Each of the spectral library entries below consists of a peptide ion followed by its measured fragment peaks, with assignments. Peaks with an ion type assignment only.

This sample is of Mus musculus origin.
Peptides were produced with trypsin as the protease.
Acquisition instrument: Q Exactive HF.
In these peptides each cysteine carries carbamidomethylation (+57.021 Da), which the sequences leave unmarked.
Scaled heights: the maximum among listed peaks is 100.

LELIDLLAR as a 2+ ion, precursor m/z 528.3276
175.119	30	y1
215.139	98	a2
243.133	100	b2
342.203	12	y6-17(2+)
359.239	13	y3
472.322	15	y4
587.349	64	y5
700.429	37	y6
813.519	94	y7
942.553	14	y8
Reliability: 99%